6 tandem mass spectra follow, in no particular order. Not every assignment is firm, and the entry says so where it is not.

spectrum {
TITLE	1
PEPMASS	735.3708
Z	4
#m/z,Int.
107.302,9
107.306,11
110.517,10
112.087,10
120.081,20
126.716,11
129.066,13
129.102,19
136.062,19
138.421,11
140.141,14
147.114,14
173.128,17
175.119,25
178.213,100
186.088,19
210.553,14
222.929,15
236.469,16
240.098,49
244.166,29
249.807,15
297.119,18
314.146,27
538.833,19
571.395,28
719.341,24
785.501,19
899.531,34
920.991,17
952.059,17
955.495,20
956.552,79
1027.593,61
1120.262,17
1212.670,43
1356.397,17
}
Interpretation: no confident match

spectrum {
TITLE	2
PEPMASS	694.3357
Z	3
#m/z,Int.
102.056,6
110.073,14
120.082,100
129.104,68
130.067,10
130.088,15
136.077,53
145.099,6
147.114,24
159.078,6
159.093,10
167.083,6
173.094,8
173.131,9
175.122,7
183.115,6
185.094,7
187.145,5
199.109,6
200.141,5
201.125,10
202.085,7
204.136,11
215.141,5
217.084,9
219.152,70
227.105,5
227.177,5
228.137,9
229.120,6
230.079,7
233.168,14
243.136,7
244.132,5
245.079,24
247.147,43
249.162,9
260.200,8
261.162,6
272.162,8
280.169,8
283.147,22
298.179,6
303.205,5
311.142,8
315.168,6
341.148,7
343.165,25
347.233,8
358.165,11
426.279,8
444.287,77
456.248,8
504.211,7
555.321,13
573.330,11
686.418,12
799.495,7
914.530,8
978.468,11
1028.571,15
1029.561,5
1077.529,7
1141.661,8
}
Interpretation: not identified

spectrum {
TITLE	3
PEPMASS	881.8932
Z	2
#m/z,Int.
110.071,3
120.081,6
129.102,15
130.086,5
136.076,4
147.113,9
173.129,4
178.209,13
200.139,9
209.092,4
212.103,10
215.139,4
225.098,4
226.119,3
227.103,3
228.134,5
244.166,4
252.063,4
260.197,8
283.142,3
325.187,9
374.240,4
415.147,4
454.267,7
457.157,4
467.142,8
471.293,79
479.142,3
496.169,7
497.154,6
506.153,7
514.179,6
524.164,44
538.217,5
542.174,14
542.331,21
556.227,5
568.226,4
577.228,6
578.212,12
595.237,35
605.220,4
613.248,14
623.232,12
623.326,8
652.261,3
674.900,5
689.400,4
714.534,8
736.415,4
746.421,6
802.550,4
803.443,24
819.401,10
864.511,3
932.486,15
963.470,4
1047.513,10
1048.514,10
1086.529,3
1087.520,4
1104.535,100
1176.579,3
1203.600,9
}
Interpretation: GYAT(+79.97)SVGDEGGFAPNLK, probability 65%; or GY(+79.97)ATSVGDEGGFAPNLK, probability 15%; or GYATS(+79.97)VGDEGGFAPNLK, probability 15%
The site of the modification is ambiguous.
Fragment ions, assuming the first:
120.08,F immonium
129.10,y1-18
130.09,y1-17
136.08,Y immonium
147.11,y1
200.14,int(NL-28)
212.10,int(PN)
228.13,int(NL)
260.20,y2
283.14,int(APN)
325.19,int(PNL)
374.24,y3
454.27,y4-17
471.29,y4
542.33,y5
689.40,y6
746.42,y7
803.44,y8
932.49,y9
1047.51,y10
1048.51,y10 M+1
1086.53,y11-18
1104.54,y11
1203.60,y12

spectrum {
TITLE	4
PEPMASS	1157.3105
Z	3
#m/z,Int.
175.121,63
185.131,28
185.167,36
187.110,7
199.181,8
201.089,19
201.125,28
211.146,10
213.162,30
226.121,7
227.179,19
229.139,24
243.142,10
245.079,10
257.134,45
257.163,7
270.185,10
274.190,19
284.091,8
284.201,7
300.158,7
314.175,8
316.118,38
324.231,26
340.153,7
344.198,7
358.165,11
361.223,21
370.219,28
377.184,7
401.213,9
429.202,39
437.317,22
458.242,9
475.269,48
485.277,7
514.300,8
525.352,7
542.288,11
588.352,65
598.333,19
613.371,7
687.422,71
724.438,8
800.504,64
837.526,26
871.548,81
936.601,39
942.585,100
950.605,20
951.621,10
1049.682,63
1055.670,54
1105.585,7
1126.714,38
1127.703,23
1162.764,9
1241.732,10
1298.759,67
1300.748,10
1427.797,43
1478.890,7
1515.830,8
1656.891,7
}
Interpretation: unidentified

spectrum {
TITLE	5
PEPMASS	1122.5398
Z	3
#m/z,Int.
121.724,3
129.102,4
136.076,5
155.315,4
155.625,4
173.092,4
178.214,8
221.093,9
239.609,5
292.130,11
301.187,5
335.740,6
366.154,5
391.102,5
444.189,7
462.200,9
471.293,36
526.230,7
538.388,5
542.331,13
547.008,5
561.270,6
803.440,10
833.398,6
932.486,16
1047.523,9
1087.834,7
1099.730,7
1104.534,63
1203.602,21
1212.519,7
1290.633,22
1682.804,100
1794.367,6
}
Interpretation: unassigned

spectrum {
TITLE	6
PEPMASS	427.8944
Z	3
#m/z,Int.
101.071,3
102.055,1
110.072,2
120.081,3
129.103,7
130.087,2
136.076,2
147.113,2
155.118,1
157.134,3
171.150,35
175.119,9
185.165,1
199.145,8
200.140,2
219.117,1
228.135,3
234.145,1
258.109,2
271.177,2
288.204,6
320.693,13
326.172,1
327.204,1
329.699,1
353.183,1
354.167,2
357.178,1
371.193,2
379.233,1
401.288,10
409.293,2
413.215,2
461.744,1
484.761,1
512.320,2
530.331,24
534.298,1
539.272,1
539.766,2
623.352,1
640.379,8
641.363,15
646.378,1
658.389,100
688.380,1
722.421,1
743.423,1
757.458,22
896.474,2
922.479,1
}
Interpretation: MS(+79.97)LLINEILR, probability 99%
Mass error: +3.9 ppm
Bonds covered: 5 of 9
Fragment ions:
102.06,E immonium
175.12,y1
271.18,y2-17
288.20,y2
357.18,int(INE)
379.23,y6^2
401.29,y3
512.32,y4-18
530.33,y4
757.46,y6

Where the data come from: The specimen is from Borreliella burgdorferi.